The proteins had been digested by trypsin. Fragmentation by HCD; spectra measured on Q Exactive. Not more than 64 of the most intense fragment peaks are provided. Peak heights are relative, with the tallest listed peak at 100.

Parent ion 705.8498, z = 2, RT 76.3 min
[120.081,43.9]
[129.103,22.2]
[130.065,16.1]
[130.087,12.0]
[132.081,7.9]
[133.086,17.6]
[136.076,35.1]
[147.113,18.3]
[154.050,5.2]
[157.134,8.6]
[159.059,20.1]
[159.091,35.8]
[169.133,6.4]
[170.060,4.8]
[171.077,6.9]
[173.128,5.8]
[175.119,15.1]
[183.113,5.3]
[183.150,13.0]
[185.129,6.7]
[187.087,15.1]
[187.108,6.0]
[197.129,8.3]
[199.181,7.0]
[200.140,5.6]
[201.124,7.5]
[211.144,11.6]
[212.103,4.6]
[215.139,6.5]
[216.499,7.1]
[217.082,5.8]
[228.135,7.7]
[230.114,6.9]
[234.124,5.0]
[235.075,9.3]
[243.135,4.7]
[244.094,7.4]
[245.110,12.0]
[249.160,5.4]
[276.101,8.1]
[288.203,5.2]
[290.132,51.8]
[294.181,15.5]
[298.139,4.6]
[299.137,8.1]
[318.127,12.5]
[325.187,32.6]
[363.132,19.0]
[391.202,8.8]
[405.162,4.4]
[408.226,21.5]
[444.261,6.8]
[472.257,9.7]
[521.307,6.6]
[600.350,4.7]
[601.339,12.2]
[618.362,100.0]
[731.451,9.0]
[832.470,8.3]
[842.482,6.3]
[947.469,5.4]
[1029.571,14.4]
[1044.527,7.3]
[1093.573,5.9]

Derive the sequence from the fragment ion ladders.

Taking the precursor at m/z 705.8498 with its charge of 2+, we get a neutral mass of 1409.685 Da.

From the C-terminus, the y series, with water plus one proton (19.018) as its origin:
y1 147.113: +128.095 = K
y2 294.181: +147.068 = F
y3 408.226: +114.045 = N
y4 521.307: +113.081 = L/I
y5 618.362: +97.055 = P
y6 731.451: +113.089 = L/I
y ion 1093.573: +362.122 = an unresolved gap
Delta (MH+ - last y): 317.12 = possibly M + W

b ladder from the N-terminus, baseline proton = 1.007:
b2 318.127: +317.120 = possibly M + W
b3 405.162: +87.035 = S

Joining the ladders at b 405.162 and y 731.451: 275.09 = possibly M(+15.99) + Q

So far the sequence reads [gap 317.120]S[gap 275.09]LPLNFK, with masses in place of the unread parts. Any L could be I.

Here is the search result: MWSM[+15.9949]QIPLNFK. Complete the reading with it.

MW accounts for the 317.120 gap (calc. 317.120).
M[+15.9949]Q accounts for the 275.09 gap (calc. 275.094).
Peptide mass: 1409.684 Da (calculated).

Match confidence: firm
Peak labels:
mz,ion
120.081,imm. F
129.103,y1-H2O
130.087,y1-NH3
147.113,y1
159.091,imm. W
183.150,internal IP-CO
200.140,internal LN-CO
211.144,internal IP
228.135,internal LN
235.075,internal SM[+15.9949]
276.101,internal M[+15.9949]Q
290.132,a2
294.181,y2
318.127,b2
325.187,internal PLN
363.132,internal SM[+15.9949]Q
391.202,y3-NH3
405.162,b3
408.226,y3
472.257,internal PLNF
521.307,y4
601.339,y5-NH3
618.362,y5
731.451,y6
842.482,y7-NH3
1029.571,y9-CH4SO
1093.573,y9